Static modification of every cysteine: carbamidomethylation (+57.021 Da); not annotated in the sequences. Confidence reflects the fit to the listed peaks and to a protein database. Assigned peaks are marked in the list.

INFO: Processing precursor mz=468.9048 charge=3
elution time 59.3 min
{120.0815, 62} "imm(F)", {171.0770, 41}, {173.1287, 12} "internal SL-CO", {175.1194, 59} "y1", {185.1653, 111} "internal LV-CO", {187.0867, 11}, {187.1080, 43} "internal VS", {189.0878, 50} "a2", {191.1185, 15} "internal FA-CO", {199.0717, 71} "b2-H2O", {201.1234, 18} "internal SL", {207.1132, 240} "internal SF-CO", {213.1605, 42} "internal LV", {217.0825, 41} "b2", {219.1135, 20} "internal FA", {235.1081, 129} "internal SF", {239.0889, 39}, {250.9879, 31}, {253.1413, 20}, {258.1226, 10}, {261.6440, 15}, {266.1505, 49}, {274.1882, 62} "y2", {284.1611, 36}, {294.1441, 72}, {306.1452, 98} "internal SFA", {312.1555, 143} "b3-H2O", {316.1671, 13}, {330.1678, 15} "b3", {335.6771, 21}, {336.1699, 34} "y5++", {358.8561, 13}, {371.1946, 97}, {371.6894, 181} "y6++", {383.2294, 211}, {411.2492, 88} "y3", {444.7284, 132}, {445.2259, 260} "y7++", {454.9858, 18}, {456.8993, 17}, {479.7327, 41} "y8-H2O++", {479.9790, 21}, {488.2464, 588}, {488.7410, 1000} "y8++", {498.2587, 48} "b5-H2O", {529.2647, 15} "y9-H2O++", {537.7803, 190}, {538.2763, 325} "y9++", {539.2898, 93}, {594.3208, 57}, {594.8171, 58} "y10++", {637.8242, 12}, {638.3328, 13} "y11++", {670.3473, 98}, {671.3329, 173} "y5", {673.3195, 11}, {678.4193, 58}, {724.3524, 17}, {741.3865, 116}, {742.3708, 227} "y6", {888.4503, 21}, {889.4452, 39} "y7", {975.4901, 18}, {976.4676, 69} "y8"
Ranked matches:
1) ESLVSFAMQ[Deamidated]HVR | firm
Modifications: deamidation on Q9; Monoisotopic mass: 1403.6867 Da; Mass error: +4.1 ppm; Matched intensity: 64%; Residues the ladder does not order: M8-Q9

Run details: Source species: Homo sapiens. Digestion: trypsin. Fragmentation technique: HCD.